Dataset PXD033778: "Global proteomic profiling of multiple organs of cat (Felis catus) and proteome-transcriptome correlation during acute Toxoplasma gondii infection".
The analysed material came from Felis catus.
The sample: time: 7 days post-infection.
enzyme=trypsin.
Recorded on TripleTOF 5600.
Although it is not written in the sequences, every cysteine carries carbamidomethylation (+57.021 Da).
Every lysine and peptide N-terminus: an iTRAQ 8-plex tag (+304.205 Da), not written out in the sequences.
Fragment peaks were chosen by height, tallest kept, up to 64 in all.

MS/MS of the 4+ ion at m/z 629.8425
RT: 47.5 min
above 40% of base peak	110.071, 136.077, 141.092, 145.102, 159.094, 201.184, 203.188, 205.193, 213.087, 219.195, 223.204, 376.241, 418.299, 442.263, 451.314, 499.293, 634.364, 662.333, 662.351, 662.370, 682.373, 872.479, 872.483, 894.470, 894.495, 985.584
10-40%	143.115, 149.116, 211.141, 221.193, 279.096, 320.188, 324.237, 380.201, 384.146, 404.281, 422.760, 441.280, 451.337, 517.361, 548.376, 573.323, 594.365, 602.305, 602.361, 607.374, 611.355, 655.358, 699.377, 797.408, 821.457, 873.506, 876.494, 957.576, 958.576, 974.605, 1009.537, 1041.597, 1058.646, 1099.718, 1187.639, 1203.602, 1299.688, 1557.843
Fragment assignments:
451.314,y1
611.355,y2
682.373,y3
797.408,y4
894.470,y5
1009.537,y14 2+
442.263,b1
499.293,b2
662.351,b3
380.201,b4 2+
872.483,b5
985.584,b6
634.364,a3
957.576,a6
110.071,Imm-H
136.077,Imm-Y
Likeliest peptide: HGYPLIIYDVFPDACK
How sure: 99%
Modified residues: only the fixed ones
Calculated mass: 2515.3395 Da
Precursor mass error: +0.6 ppm
Intensity explained: 33%
Cleavages seen: 11 of 15
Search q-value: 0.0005
Protein match: 3-hydroxyisobutyrate dehydrogenase (HIBADH, A0ABI7XB76)
Precursor neutral mass: 2515.341 Da